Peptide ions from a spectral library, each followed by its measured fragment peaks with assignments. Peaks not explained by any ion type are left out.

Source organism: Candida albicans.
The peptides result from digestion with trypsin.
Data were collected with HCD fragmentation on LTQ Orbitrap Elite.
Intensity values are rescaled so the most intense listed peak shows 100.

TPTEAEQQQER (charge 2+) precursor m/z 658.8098
101.072 32 immonium Q
171.114 76 a_2
175.120 38 y_1
181.099 23 b_2-H2O
199.110 52 b_2
560.280 30 y_4
608.286 36 y_10^2
608.785 38 y_10^2 iso1
688.338 53 y_5
817.389 59 y_6
888.418 100 y_7
1017.458 88 y_8
1118.518 57 y_9
Confidence: secure, 99%

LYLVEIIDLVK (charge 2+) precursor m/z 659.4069
102.056 18 immonium E
129.103 56 y_1-H2O
130.087 21 y_1-NH3
136.077 100 immonium Y
147.114 35 y_1
246.182 9 y_2
249.161 64 a_2
277.156 53 b_2
342.205 22 LVE internal
359.268 6 y_3
390.240 8 b_3
455.291 6 LVEI internal
471.247 9 EIID internal
474.295 9 y_4
587.378 7 y_5
700.468 5 y_6
829.510 13 y_7
928.572 14 y_8
1041.657 9 y_9
Confidence: secure, 99%